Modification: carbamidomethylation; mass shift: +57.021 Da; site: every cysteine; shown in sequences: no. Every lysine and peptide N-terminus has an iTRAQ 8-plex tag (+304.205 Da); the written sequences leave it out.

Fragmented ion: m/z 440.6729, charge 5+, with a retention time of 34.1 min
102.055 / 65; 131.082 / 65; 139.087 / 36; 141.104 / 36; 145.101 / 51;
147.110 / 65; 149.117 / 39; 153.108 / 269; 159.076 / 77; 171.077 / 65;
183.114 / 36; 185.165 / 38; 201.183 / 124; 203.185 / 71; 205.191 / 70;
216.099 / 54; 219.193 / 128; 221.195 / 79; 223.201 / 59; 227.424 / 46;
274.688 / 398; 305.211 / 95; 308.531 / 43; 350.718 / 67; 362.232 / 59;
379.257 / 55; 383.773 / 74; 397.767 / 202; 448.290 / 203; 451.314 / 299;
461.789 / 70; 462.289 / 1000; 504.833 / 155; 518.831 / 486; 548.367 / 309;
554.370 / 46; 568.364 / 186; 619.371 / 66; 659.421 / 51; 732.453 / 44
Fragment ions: y1 (451.314) | y2 (548.367) | y2++ (274.688) | b1 (362.232) | b2++ (397.767) | b3++ (462.289) | b4++ (518.831) | b5++ (568.364) | b9++ (732.453) | b7-H2O++ (659.421) | int. SA-CO (131.082) | int. SA (159.076) | Imm-E (102.055) | intact tag (305.211)
Leading candidate: GKEIVLSAGSTPK
Posterior probability: 99%
Formula: C77[13C]21H171N24[15N]3O28 | Precursor error: -5.5 ppm | Explained intensity: 62% | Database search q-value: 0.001 | Observed mass: 2198.328 Da | Order not shown by the fragments: L6-G9, S10-T11

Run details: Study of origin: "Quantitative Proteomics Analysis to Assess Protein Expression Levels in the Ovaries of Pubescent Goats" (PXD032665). The sample was prepared from Capra hircus. Digestion enzyme: trypsin. Instrument: Q Exactive HF.